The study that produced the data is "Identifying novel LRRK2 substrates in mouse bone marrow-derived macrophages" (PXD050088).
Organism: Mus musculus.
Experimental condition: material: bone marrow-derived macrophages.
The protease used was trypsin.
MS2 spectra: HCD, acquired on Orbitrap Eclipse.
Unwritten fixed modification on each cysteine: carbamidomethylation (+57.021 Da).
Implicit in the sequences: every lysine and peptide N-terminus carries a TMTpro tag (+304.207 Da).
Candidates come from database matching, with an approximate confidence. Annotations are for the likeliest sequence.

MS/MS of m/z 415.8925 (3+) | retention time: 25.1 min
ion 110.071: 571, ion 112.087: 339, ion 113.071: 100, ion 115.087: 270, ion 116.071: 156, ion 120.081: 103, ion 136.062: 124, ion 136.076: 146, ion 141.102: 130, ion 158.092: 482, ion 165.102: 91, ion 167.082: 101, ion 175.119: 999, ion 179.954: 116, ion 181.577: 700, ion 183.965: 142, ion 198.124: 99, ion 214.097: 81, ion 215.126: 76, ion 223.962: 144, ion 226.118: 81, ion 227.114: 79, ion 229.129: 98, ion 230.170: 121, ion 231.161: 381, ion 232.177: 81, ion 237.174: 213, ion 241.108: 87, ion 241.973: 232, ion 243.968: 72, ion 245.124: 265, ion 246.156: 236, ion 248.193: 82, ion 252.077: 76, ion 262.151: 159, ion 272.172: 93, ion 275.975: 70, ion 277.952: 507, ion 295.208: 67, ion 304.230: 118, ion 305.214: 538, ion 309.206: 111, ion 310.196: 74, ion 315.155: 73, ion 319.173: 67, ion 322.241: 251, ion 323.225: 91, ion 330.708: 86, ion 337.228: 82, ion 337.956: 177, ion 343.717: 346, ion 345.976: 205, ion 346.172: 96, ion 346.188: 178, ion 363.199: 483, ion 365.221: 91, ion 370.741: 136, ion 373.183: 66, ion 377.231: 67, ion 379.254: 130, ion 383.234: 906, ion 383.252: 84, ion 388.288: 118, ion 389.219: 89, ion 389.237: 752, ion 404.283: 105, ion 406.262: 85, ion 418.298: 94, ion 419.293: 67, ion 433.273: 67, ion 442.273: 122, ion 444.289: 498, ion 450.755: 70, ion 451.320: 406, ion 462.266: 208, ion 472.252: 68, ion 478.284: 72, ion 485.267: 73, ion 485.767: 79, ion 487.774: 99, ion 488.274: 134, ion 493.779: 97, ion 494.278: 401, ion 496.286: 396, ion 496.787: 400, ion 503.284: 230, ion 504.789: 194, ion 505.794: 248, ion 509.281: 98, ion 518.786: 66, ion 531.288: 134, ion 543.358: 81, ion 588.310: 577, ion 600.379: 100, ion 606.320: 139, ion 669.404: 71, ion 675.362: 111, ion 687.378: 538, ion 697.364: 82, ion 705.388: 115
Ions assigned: 175.119 y1 +R, 262.151 y2 +S, 363.199 y3 +T, 462.266 y4 +V, 231.161 b1^2 +R, 309.206 b3^2 +VG, 158.092 y1-NH3, 245.124 y2-NH3, 346.172 y3-NH3, 531.288 y5-H3PO4, 588.310 y6-H3PO4, 687.378 y7-H3PO4, 543.358 b2-NH3, 600.379 b3-NH3, 343.717 b4-H3PO4^2, 383.234 precursor-H3PO4^3, 112.087 imm(R-NH3), 305.214 whole tag
Peptide: RVGS[Phospho]VTSR
Chance of being right: 99%
Modifications: phosphorylation on S4
Bonds covered: 6 of 7
Measured neutral mass: 1244.656 Da
Order not fixed by the main ion series: V2-G3